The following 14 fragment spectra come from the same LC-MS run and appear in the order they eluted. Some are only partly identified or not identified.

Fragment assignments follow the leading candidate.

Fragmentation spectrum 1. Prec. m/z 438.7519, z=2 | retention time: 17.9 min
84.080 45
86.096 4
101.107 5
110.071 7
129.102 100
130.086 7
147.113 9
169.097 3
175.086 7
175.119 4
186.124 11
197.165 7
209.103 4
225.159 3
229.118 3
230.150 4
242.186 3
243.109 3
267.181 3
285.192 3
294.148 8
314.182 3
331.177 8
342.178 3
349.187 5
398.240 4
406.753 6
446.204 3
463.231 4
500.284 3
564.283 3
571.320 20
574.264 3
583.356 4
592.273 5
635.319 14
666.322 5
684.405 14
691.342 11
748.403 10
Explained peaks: 147.113 -> y1; 294.148 -> y2; 564.283 -> y5; 635.319 -> y6; 748.403 -> y7; 242.186 -> b2; 583.356 -> b6; 129.102 -> y1-H2O; 130.086 -> y1-NH3; 230.150 -> y2-CH4SO; 500.284 -> y5-CH4SO; 571.320 -> y6-CH4SO; 684.405 -> y7-CH4SO; 225.159 -> b2-NH3; 101.107 -> a1; 406.753 -> parent-CH4SO++; 84.080 -> imm(K-NH3); 86.096 -> imm(L/I)
What it could be:
  KLAGNVM[Oxidation]K [almost certain]

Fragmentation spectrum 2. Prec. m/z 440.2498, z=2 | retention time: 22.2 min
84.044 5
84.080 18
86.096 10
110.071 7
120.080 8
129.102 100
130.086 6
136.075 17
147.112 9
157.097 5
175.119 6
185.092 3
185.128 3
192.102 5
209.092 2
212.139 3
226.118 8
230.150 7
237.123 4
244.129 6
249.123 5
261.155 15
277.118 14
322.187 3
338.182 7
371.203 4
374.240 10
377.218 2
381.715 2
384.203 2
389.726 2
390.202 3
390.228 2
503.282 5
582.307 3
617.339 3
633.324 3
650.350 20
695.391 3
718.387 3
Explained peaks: 147.112 -> y1; 261.155 -> y2; 374.240 -> y3; 503.282 -> y4; 650.350 -> y5; 389.726 -> y6++; 230.150 -> b2; 377.218 -> b3; 129.102 -> y1-H2O; 130.086 -> y1-NH3; 244.129 -> y2-NH3; 633.324 -> y5-NH3; 212.139 -> b2-H2O; 390.202 -> internal FEL; 84.044 -> imm(E-H2O); 84.080 -> imm(K-NH3); 86.096 -> imm(L/I); 120.080 -> imm(F)
What it could be:
  TKFELNK [almost certain]

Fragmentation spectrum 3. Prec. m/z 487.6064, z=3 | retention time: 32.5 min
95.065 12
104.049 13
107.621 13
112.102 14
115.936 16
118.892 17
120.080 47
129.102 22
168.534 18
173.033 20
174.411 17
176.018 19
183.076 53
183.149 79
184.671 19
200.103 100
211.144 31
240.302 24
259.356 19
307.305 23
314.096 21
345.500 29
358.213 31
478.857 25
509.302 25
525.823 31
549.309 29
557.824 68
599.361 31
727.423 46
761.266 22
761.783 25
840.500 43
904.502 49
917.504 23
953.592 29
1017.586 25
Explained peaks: 904.502 -> y7; 1017.586 -> y8; 509.302 -> y8++; 557.824 -> y9++; 200.103 -> b2; 129.102 -> y1-H2O; 727.423 -> y6-CH4SO; 840.500 -> y7-CH4SO; 953.592 -> y8-CH4SO; 525.823 -> y9-CH4SO++; 549.309 -> y9-NH3++; 183.076 -> b2-NH3; 358.213 -> internal FPL; 120.080 -> imm(F)
What it could be:
  AQFPLIM[Oxidation]NNLRK [highly likely]

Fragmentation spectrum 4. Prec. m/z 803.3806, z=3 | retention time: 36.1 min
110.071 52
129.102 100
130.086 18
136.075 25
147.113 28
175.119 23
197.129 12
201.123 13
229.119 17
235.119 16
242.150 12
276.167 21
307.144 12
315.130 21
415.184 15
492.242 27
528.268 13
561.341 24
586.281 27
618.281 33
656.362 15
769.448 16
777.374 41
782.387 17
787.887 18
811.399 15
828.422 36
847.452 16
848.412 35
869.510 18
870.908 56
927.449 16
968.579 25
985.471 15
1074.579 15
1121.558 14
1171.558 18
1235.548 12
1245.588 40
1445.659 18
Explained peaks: 147.113 -> y1; 307.144 -> y2; 1235.548 -> y11; 618.281 -> y11++; 656.362 -> b6; 769.448 -> b7; 129.102 -> y1-H2O; 130.086 -> y1-NH3; 1171.558 -> y11-CH4SO; 586.281 -> y11-CH4SO++
What it could be:
  KLDADILMASDPDADRVGM[Oxidation]AC[Carbamidomethyl]K [about even]

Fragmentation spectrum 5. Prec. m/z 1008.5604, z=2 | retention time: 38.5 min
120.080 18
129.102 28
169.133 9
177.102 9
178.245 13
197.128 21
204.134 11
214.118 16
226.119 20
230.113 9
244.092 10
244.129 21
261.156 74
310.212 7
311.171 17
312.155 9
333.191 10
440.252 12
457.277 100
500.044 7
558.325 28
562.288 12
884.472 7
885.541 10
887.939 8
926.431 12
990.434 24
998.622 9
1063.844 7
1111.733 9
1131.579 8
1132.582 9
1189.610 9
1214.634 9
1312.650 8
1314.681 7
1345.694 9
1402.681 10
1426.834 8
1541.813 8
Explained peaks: 261.156 -> y2; 457.277 -> y4; 558.325 -> y5; 885.541 -> y8; 998.622 -> y9; 1426.834 -> y13; 214.118 -> b3; 1131.579 -> b11; 244.129 -> y2-NH3; 440.252 -> y4-NH3; 129.102 -> a2; 169.133 -> internal PV-CO; 197.128 -> internal PV; 230.113 -> internal TQ; 244.092 -> internal NE; 311.171 -> internal PVN; 120.080 -> imm(F); 1132.582 -> b11 M+1
What it could be:
  GVGFTQNEGKITLLTPVNK [about even]
  GVGFTQNEGKLTLLTPVNK [about even]
These differ only by I and L, which have the same mass.

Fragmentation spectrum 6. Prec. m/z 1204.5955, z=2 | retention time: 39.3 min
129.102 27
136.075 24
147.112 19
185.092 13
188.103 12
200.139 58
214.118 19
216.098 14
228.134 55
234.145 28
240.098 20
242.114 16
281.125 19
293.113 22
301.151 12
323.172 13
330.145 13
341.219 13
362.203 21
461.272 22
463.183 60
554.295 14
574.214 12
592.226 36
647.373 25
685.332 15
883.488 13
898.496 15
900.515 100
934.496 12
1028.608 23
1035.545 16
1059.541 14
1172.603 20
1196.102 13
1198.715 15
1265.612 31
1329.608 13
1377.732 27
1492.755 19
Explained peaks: 147.112 -> y1; 362.203 -> y3; 934.496 -> y8; 1035.545 -> y9; 1377.732 -> y12; 1492.755 -> y13; 228.134 -> b2; 341.219 -> b3; 129.102 -> y1-H2O; 200.139 -> a2; 1172.603 -> parent-CH4SO++
What it could be:
  NIIGEM[Oxidation]ELDQTLTSRDTINTK [highly likely]

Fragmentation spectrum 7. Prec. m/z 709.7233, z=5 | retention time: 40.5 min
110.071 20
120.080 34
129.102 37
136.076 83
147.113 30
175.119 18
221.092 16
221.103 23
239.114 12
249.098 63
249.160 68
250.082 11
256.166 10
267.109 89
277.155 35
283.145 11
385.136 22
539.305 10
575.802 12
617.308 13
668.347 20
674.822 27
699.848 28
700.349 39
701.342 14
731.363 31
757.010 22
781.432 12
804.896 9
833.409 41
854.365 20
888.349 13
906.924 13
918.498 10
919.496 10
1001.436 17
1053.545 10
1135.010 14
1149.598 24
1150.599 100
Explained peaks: 175.119 -> y1; 539.305 -> y4; 668.347 -> y5; 781.432 -> y6; 918.498 -> y7; 617.308 -> y10++; 674.822 -> y11++; 731.363 -> y12++; 804.896 -> y13++; 833.409 -> y14++; 906.924 -> y15++; 277.155 -> b2; 249.160 -> a2; 385.136 -> internal PGDD; 110.071 -> imm(H); 120.080 -> imm(F); 136.076 -> imm(Y); 919.496 -> y7 M+1
What it could be:
  YIFPSC[Carbamidomethyl]C[Carbamidomethyl]HVIPGDDAM[Oxidation]GFIDNNSHIEIHNR [highly likely]

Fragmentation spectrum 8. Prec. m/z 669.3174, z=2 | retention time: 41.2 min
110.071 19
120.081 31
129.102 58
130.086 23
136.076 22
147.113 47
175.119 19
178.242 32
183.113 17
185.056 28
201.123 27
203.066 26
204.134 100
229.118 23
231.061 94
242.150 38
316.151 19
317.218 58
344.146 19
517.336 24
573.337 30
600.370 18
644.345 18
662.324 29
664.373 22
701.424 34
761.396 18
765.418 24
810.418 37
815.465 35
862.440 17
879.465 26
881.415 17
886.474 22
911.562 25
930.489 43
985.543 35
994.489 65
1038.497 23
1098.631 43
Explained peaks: 147.113 -> y1; 204.134 -> y2; 317.218 -> y3; 517.336 -> y5; 664.373 -> y6; 765.418 -> y7; 879.465 -> y8; 994.489 -> y9; 231.061 -> b2; 344.146 -> b3; 129.102 -> y1-H2O; 130.086 -> y1-NH3; 600.370 -> y6-CH4SO; 701.424 -> y7-CH4SO; 815.465 -> y8-CH4SO; 862.440 -> y8-NH3; 930.489 -> y9-CH4SO; 203.066 -> a2; 316.151 -> a3; 183.113 -> internal SL-H2O; 201.123 -> internal SL; 229.118 -> internal DL
What it could be:
  DDLDNTM[Oxidation]SLLGK [almost certain]

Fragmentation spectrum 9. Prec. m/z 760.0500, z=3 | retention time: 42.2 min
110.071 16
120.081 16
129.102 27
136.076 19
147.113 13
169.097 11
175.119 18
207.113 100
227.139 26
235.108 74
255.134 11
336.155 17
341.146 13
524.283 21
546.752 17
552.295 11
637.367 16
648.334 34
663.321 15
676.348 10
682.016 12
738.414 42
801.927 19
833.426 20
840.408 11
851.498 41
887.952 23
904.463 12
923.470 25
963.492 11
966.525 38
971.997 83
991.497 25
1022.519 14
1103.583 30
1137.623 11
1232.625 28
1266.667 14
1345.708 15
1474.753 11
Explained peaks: 175.119 -> y1; 524.283 -> y4; 637.367 -> y5; 738.414 -> y6; 851.498 -> y7; 966.525 -> y8; 1103.583 -> y9; 552.295 -> y9++; 1232.625 -> y10; 1345.708 -> y11; 1474.753 -> y12; 801.927 -> y13++; 887.952 -> y15++; 923.470 -> y16++; 971.997 -> y17++; 648.334 -> y17+++; 1022.519 -> y18++; 682.016 -> y18+++; 235.108 -> b2; 336.155 -> b3; 963.492 -> y17-NH3++; 207.113 -> a2; 169.097 -> internal PA; 341.146 -> internal PAGD; 110.071 -> imm(H); 120.081 -> imm(F)
What it could be:
  SFTPAGDKEIEHDITIFTTR [almost certain]

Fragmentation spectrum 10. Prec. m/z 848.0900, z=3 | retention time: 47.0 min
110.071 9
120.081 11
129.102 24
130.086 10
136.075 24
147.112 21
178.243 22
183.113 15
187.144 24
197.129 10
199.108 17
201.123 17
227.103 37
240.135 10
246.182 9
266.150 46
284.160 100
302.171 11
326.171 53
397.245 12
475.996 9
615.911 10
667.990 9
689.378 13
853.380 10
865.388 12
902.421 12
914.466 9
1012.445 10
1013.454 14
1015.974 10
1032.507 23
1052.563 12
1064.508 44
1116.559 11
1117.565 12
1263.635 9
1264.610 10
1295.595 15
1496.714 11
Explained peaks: 147.112 -> y1; 246.182 -> y2; 914.466 -> y8; 1116.559 -> y10; 1263.635 -> y11; 1015.974 -> y17++; 1064.508 -> y18++; 201.123 -> b2; 302.171 -> b3; 129.102 -> y1-H2O; 130.086 -> y1-NH3; 1052.563 -> y10-CH4SO; 1496.714 -> y13-CH4SO; 1032.507 -> y18-CH4SO++; 183.113 -> b2-H2O; 284.160 -> b3-H2O; 397.245 -> b4-H2O; 199.108 -> internal PE-CO; 227.103 -> internal PE; 326.171 -> internal PEV; 110.071 -> imm(H); 120.081 -> imm(F); 136.075 -> imm(Y); 1117.565 -> y10 M+1
What it could be:
  ISTIPEVIEC[Carbamidomethyl]HFTTGSYTM[Oxidation]LVK [highly likely]

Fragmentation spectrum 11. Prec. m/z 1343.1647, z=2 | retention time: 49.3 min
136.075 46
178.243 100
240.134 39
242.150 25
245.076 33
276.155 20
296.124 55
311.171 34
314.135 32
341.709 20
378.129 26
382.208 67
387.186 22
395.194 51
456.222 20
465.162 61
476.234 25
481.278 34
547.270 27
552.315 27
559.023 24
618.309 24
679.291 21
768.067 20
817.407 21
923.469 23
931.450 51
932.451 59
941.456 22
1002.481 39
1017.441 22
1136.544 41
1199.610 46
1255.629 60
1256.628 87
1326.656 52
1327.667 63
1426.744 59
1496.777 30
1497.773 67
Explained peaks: 276.155 -> y2; 476.234 -> y4; 547.270 -> y5; 618.309 -> y6; 817.407 -> y9; 245.076 -> b2; 465.162 -> b4; 1017.441 -> b10; 387.186 -> y3-H2O; 136.075 -> imm(Y)
What it could be:
  DEYGIEPAAAAVAVAGPAASGGAAAAAEEK [highly likely]

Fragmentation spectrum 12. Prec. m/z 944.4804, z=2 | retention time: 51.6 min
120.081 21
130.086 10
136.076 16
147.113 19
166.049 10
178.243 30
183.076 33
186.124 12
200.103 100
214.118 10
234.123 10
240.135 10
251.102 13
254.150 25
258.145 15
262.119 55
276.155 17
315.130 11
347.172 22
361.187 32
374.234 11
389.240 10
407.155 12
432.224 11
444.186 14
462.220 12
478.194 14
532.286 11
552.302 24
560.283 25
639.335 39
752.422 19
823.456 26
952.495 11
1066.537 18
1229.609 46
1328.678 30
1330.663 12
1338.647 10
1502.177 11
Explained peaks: 147.113 -> y1; 276.155 -> y2; 389.240 -> y3; 552.302 -> y4; 639.335 -> y5; 752.422 -> y6; 823.456 -> y7; 952.495 -> y8; 1066.537 -> y9; 1229.609 -> y10; 1328.678 -> y11; 200.103 -> b2; 347.172 -> b3; 560.283 -> b5; 130.086 -> y1-NH3; 258.145 -> y2-H2O; 183.076 -> b2-NH3; 444.186 -> b4-NH3; 532.286 -> a5; 186.124 -> internal NV-CO; 214.118 -> internal NV; 234.123 -> internal FN-CO; 251.102 -> internal SY; 262.119 -> internal FN; 315.130 -> internal NEA; 361.187 -> internal FNV; 407.155 -> internal YNE; 478.194 -> internal YNEA; 120.081 -> imm(F); 136.076 -> imm(Y)
What it could be:
  AQFNVVYNEAISYLEK [almost certain]

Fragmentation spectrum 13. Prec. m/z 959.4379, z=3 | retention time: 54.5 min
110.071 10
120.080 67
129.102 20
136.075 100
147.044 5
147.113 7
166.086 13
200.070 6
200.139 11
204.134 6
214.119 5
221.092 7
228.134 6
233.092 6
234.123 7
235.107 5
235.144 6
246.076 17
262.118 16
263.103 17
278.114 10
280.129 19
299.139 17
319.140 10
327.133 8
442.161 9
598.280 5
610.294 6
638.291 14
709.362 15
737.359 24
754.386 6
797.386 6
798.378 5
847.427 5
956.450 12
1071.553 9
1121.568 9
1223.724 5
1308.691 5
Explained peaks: 166.086 -> y1; 200.139 -> b2; 120.080 -> imm(F)
What it could be:
  KAESSNVESGETLSTMDEM[Oxidation]ENSKLPF [less likely]
  KAESSNVESGETLSTM[Oxidation]DEMENSKLPF [less likely]
  ISYEDM[Oxidation]YQHFSKAYDSTERHPQK [less likely]

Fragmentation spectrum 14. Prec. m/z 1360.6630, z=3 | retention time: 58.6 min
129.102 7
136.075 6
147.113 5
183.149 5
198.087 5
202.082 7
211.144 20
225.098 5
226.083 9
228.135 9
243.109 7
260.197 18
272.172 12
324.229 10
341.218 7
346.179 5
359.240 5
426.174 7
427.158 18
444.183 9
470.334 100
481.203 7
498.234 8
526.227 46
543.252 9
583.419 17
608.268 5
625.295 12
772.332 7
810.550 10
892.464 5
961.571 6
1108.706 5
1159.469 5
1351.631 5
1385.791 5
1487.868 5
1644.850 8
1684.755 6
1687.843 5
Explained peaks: 147.113 -> y1; 260.197 -> y2; 470.334 -> y4; 583.419 -> y5; 810.550 -> y7; 1108.706 -> y10; 243.109 -> b2; 444.183 -> b4; 543.252 -> b5; 129.102 -> y1-H2O; 225.098 -> b2-H2O; 226.083 -> b2-NH3; 426.174 -> b4-H2O; 427.158 -> b4-NH3; 526.227 -> b5-NH3; 625.295 -> b6-NH3; 772.332 -> b7-NH3; 1351.631 -> b12-NH3; 183.149 -> internal IP-CO; 202.082 -> internal NS; 211.144 -> internal IP; 228.135 -> internal IN; 324.229 -> internal IIP; 341.218 -> internal INI; 346.179 -> internal VVM[Oxidation]; 136.075 -> imm(Y)
What it could be:
  QNSNVVM[Oxidation]YTLTTDDGRYDDEFLTNYNAINIIPLLK [highly likely]

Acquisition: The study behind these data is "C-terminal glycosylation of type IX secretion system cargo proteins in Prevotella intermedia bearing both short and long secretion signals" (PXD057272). Sample origin: Prevotella intermedia ATCC 25611 = DSM 20706. Sample conditions: strain: ATCC 25611; medium: brain-heart infusion and tryptic soy broth with hemin, vitamin K and cysteine; time: 24 h growth. Proteins were subjected to digestion with trypsin. The mass spectrometer used for acquisition was Orbitrap Fusion Lumos.